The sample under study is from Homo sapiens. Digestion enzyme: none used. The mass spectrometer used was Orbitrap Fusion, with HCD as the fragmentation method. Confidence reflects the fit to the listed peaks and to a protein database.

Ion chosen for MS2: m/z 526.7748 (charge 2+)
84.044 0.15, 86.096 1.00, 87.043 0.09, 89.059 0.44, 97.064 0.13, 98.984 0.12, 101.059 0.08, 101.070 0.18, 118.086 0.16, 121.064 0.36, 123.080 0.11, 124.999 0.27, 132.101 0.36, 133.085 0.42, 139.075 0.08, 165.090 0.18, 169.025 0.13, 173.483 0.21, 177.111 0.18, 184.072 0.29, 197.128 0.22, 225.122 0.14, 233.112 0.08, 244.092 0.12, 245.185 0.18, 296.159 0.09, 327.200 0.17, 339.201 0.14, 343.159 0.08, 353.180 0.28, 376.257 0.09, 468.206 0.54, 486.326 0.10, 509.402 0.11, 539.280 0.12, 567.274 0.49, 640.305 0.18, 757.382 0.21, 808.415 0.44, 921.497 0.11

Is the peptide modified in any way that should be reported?
Yes, the peptide carries cyclisation to pyroglutamate on the N-terminus.

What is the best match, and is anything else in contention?
[Gln->pyro-Glu]-QLAPLQWDV
Certainty: 99%

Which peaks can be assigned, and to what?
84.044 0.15 a1, 86.096 1.00 imm(L/I), 87.043 0.09 none, 89.059 0.44 none, 97.064 0.13 none, 98.984 0.12 none, 101.059 0.08 none, 101.070 0.18 imm(Q), 118.086 0.16 y1, 121.064 0.36 none, 123.080 0.11 none, 124.999 0.27 none, 132.101 0.36 none, 133.085 0.42 none, 139.075 0.08 none, 165.090 0.18 none, 169.025 0.13 none, 173.483 0.21 none, 177.111 0.18 none, 184.072 0.29 none, 197.128 0.22 a2, 225.122 0.14 b2, 233.112 0.08 y2, 244.092 0.12 none, 245.185 0.18 none, 296.159 0.09 b3, 327.200 0.17 none, 339.201 0.14 int. PLQ, 343.159 0.08 none, 353.180 0.28 none, 376.257 0.09 none, 468.206 0.54 none, 486.326 0.10 none, 509.402 0.11 none, 539.280 0.12 none, 567.274 0.49 none, 640.305 0.18 int. PLQWD, 757.382 0.21 y6, 808.415 0.44 none, 921.497 0.11 none

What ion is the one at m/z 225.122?
The peak at m/z 225.122 is b2: the first 2 residues (QL), charge 1+.